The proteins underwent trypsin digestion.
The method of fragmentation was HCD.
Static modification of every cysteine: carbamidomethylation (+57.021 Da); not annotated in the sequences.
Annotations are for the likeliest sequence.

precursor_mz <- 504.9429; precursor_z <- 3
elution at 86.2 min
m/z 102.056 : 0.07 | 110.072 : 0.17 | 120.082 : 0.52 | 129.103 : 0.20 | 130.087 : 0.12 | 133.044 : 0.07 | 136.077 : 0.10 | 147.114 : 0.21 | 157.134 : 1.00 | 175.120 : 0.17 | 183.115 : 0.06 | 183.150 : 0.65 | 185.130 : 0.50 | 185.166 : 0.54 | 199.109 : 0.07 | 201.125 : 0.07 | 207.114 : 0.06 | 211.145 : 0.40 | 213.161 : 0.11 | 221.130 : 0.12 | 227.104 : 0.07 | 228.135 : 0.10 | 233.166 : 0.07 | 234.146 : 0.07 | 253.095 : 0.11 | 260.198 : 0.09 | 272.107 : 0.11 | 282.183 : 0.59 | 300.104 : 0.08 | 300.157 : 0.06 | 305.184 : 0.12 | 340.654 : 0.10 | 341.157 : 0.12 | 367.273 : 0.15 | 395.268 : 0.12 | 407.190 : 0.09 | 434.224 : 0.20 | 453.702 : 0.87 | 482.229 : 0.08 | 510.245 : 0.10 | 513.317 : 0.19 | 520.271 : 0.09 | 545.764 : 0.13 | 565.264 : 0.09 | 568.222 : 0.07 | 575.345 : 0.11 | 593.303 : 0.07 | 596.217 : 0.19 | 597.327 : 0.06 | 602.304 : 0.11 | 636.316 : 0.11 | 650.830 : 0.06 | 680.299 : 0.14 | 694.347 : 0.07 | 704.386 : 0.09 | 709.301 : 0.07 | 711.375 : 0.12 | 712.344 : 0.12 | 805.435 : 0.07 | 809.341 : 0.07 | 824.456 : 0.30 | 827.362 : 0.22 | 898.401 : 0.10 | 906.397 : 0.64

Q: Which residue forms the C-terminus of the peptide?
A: Arginine [R].

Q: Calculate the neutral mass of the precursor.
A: Result 1511.807 Da; calc: (m/z − 1.00728) × 3.

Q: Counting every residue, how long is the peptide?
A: 13 residues.

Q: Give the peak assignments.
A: imm(C(cam)) = 133.044, y1 = 175.120, a2 = 185.166, b2 = 213.161, int PLA = 282.183, y5^2+ = 340.654, int IPLA = 395.268, y11^3+ = 434.224, y7^2+ = 453.702, y8^2+ = 510.245, y4 = 520.271, y9^2+ = 545.764, y10^2+ = 602.304, y11^2+ = 650.830, y5 = 680.299, y6 = 809.341, y7 = 906.397

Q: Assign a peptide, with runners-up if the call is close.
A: VIPLAIPQ[Deamidated]CGKCR, probability 0.99